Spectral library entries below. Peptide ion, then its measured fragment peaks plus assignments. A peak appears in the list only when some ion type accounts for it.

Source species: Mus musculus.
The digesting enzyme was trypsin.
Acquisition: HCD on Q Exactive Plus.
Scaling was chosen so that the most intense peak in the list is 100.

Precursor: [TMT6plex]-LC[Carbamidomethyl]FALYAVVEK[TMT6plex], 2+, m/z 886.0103
picco 120.0805 int. 3 = imm(F),
picco 133.0423 int. 2 = imm(C(cam)),
picco 136.0751 int. 18 = imm(Y),
picco 230.1690 int. 100 = whole tag,
picco 235.1064 int. 3 = int YA,
picco 280.1099 int. 2 = int C[Carbamidomethyl]F-CO,
picco 308.1048 int. 3 = int C[Carbamidomethyl]F,
picco 315.2578 int. 22 = a1,
picco 332.1942 int. 1 = int FAL,
picco 334.1738 int. 2 = int YAV,
picco 343.2525 int. 31 = b1,
picco 348.1901 int. 4 = int ALY,
picco 376.2737 int. 33 = y1,
picco 379.1415 int. 9 = int C[Carbamidomethyl]FA,
picco 419.2273 int. 3 = int ALYA,
picco 447.2576 int. 1 = int LYAV,
picco 475.2874 int. 9 = a2,
picco 487.3055 int. 3 = y2-H2O,
picco 492.2257 int. 2 = int C[Carbamidomethyl]FAL,
picco 503.2825 int. 29 = b2,
picco 505.3159 int. 26 = y2,
picco 604.3839 int. 22 = y3,
picco 622.3552 int. 16 = a3,
picco 650.3497 int. 24 = b3,
picco 693.3929 int. 9 = a4,
picco 703.4514 int. 12 = y4,
picco 721.3861 int. 44 = b4,
picco 774.4872 int. 14 = y5,
picco 806.4727 int. 6 = a5,
picco 834.4697 int. 37 = b5,
picco 877.0037 int. 2 = precursor-H2O 2+,
picco 877.5030 int. 3 = precursor-NH3 2+,
picco 937.5494 int. 18 = y6,
picco 969.5374 int. 5 = a6,
picco 997.5312 int. 24 = b6,
picco 1050.6337 int. 9 = y7,
picco 1068.5693 int. 24 = b7,
picco 1121.6705 int. 6 = y8,
picco 1167.6368 int. 12 = b8,
picco 1266.6987 int. 5 = b9,
picco 1268.7441 int. 5 = y9,
picco 1395.7417 int. 3 = b10,
picco 1428.7742 int. 6 = y10
Certainty: 0.99

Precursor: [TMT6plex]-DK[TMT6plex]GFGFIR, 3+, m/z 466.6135
picco 112.0869 int. 5 = imm(R-NH3),
picco 120.0807 int. 53 = imm(F),
picco 158.0920 int. 15 = y1-NH3,
picco 175.1184 int. 100 = y1,
picco 230.1694 int. 89 = whole tag,
picco 271.1754 int. 14 = y2-NH3,
picco 345.1964 int. 15 = b1,
picco 380.2400 int. 9 = b3 2+,
picco 453.7745 int. 15 = b4 2+,
picco 482.2852 int. 63 = b5 2+,
picco 492.2929 int. 5 = y4,
picco 527.3220 int. 24 = y7 2+,
picco 555.8193 int. 48 = b6 2+,
picco 696.3773 int. 5 = y6
Certainty: 0.99

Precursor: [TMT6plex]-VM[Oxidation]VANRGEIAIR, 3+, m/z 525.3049
picco 112.0869 int. 4 = imm(R-NH3),
picco 158.0918 int. 7 = y1-NH3,
picco 175.1183 int. 35 = y1,
picco 230.1693 int. 29 = whole tag,
picco 271.1753 int. 3 = y2-NH3,
picco 288.2016 int. 3 = y2,
picco 301.2424 int. 26 = a1,
picco 329.2373 int. 7 = b1,
picco 359.2385 int. 5 = y3,
picco 412.2741 int. 6 = b2-CH4SO,
picco 472.3223 int. 8 = y4,
picco 476.2730 int. 4 = b2,
picco 503.9715 int. 100 = precursor-CH4SO 3+,
picco 511.3420 int. 7 = b3-CH4SO,
picco 551.7950 int. 3 = b8 2+,
picco 575.3394 int. 3 = b3,
picco 582.3787 int. 4 = b4-CH4SO,
picco 608.3387 int. 2 = b9 2+,
picco 643.8558 int. 2 = b10 2+,
picco 658.3849 int. 10 = y6,
picco 911.5007 int. 3 = y8-NH3,
picco 982.5383 int. 3 = y9-NH3
Certainty: 0.99